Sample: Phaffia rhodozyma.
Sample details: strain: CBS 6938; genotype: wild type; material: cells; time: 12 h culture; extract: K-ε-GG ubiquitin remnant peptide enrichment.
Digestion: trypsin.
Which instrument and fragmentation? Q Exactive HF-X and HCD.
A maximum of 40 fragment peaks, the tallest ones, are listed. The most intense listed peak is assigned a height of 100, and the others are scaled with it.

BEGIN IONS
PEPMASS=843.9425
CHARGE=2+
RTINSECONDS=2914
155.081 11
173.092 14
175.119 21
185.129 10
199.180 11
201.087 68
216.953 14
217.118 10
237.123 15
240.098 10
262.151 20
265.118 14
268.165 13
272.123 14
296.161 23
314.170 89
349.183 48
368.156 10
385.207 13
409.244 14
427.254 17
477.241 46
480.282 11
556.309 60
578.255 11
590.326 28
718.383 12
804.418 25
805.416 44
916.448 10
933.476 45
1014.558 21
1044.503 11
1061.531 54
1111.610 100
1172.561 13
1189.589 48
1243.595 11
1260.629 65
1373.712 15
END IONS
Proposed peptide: EALLAQQQSQIQSSR
Probability correct: 0.99
Close rivals: none
PTMs: none
Calculated mass: 1685.8697 Da
Precursor mass error: +0.5 ppm
Matched intensity: 68%
Backbone bonds with an ion: 13 of 14
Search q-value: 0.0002
Protein match: Allergen (A0A0F7SFI5)
Protein positions: 95-109
Protein's organism: Phaffia rhodozyma
Measured neutral mass: 1685.870 Da
Order not fixed by the main ion series: E1-A2
Labelled peaks: a2 (173.09); y1 (175.12); int(AL) (185.13); b2 (201.09); y2 (262.15); b3-H2O (296.16); b3 (314.17); y3 (349.18); b4-H2O (409.24); b4 (427.25); y4 (477.24); b5-H2O (480.28); y5 (590.33); y6 (718.38); y7 (805.42); y8-NH3 (916.45); y8 (933.48); y9-NH3 (1044.50); y9 (1061.53); y10-NH3 (1172.56); y10 (1189.59); y11-NH3 (1243.60); y11 (1260.63); y12 (1373.71)